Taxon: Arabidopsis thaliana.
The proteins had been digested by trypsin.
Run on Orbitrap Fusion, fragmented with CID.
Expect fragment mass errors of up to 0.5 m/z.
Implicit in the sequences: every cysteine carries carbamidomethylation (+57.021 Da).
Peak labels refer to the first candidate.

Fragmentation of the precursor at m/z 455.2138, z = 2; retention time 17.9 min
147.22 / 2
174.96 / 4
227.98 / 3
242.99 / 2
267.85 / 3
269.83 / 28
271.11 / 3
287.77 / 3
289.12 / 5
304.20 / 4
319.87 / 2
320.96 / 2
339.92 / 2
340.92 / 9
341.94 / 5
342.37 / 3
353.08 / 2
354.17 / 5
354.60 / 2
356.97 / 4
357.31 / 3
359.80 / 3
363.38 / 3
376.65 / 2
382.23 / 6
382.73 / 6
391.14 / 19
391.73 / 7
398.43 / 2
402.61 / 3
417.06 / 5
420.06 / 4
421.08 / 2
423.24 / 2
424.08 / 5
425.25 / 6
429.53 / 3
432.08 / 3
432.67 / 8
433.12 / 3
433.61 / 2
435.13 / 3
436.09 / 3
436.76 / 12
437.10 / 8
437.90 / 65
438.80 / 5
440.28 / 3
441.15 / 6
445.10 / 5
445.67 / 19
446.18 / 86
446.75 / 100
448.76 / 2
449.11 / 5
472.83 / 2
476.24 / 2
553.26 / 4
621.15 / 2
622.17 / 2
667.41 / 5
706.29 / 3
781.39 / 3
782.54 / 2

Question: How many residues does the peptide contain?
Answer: 8 amino acid residues.

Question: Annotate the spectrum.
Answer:
289.12	y2
553.26	y4
667.41	y5
781.39	y6
391.14	y6++
271.11	y2-H2O
440.28	b5-H2O
441.15	b5-NH3
446.18	precursor-H2O++
782.54	y6 13C

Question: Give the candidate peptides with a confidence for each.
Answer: GANNTYNR
Reliability: near certain

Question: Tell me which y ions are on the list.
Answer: y2, y4, y5 and y6.

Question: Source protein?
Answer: Uncharacterized protein F15D2.27 (F15D2.27, Q9C7R5), residues 114 to 121 (other genes whose proteins hold it: 9).

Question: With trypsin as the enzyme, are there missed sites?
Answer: None present.

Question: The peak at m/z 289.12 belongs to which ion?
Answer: At m/z 289.12 the ion is y2, which denotes the last 2 residues (NR), charge 1+.